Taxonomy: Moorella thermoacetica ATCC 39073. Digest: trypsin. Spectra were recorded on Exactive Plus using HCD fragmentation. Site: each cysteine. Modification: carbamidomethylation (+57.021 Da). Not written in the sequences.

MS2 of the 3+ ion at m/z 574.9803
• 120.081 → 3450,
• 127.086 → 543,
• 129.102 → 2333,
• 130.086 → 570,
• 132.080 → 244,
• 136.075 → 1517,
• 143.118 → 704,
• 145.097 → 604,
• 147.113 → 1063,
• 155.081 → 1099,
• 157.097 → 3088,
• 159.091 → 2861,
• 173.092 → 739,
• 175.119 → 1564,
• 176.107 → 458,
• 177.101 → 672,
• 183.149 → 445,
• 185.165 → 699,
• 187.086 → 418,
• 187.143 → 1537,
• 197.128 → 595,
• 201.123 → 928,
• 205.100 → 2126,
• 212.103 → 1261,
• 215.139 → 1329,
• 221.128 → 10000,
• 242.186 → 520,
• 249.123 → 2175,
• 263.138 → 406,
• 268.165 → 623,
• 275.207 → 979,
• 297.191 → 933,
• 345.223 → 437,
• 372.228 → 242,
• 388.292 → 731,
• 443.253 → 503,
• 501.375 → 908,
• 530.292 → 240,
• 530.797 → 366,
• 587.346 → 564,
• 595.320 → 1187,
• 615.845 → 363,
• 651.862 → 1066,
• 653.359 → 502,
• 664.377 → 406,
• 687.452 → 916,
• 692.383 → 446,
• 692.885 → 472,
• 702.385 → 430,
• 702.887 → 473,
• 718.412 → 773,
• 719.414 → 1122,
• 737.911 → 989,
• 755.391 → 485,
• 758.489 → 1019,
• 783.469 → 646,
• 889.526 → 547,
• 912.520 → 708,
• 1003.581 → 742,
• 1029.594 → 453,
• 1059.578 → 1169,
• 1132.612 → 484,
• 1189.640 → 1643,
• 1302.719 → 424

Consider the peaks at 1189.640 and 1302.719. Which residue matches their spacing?
The residue mass of leucine or isoleucine (L/I) is 113.084, which matches the gap of 113.079.

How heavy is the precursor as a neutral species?
1721.919 Da; that is (m/z − 1.00728) times 3.

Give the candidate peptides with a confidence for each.
TFATLGENMAWLLKK [99%]

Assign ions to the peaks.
[(147.113, "y1"), (275.207, "y2"), (388.292, "y3"), (501.375, "y4"), (687.452, "y5"), (758.489, "y6"), (889.526, "y7"), (1003.581, "y8"), (1132.612, "y9"), (1189.640, "y10"), (595.320, "y10++"), (1302.719, "y11"), (651.862, "y11++"), (702.385, "y12++"), (737.911, "y13++"), (249.123, "b2"), (129.102, "y1-H2O"), (130.086, "y1-NH3"), (221.128, "a2"), (145.097, "internal AT-CO"), (155.081, "internal AT-H2O"), (173.092, "internal AT"), (187.143, "internal TL-CO"), (197.128, "internal TL-H2O"), (215.139, "internal TL"), (242.186, "internal LK"), (120.081, "immonium F"), (159.091, "immonium W"), (702.887, "y12++ iso1")]

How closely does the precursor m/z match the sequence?
The deviation from the calculated m/z of 574.9798 is +0.9 ppm.

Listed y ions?
y1, y2, y3, y4, y5, y6, y7, y8, y9, y10, y11, y12 and y13.

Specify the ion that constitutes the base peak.
m/z 221.128 is identified as a2, representing the first 2 residues (TF), charge 1+, minus CO.

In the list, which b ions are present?
b2.